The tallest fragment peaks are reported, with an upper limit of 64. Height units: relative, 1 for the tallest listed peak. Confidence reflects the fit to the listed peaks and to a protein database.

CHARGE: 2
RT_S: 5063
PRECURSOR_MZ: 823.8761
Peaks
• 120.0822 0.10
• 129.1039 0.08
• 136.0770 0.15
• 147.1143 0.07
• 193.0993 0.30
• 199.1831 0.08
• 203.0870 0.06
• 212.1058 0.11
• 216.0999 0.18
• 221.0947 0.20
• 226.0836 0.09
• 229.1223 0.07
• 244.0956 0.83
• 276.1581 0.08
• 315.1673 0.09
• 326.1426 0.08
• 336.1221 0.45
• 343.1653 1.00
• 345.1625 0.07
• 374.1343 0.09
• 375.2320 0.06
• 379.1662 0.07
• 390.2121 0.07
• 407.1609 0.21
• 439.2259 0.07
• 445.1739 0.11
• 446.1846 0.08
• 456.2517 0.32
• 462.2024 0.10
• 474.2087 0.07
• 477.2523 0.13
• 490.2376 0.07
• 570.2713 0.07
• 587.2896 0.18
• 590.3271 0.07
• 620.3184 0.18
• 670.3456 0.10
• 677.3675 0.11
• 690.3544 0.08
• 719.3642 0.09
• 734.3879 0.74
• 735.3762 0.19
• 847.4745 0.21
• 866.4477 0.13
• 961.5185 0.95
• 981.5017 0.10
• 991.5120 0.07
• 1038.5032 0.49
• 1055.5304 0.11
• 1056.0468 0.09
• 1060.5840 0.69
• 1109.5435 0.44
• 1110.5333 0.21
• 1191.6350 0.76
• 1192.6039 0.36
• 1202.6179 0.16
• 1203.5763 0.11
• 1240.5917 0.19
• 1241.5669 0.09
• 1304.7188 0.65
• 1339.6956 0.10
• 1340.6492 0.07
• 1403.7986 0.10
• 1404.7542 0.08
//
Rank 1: GYDAMAGDFVNMVEK
Posterior probability: 99%
Modifications: none
Elemental formula: C71H107N17O24S2
Calculated monoisotopic mass: 1645.7116 Da
Explained intensity: 31%
Assignments: 120.0822 (Imm-F); 129.1039 (y1-H2O+); 136.0770 (Imm-Y); 147.1143 (y1+); 193.0993 (a2+); 221.0947 (b2+); 244.0956 (AGD internal); 276.1581 (y2+); 336.1221 (b3+); 345.1625 (VNM internal); 375.2320 (y3+); 379.1662 (a4+); 407.1609 (b4+); 474.2087 (NMVE internal); 620.3184 (y5+); 866.4477 (y7+); 1038.5032 (y9+); 1109.5435 (y10+); 1240.5917 (y11+)

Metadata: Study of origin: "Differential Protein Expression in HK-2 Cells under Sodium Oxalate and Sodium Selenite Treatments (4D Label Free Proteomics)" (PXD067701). The analysed material came from Homo sapiens. Recorded for this sample: strain: HK-2; material: cells. Digestion of the proteins employed trypsin. Fragmentation was carried out by HCD, with Q Exactive as the instrument.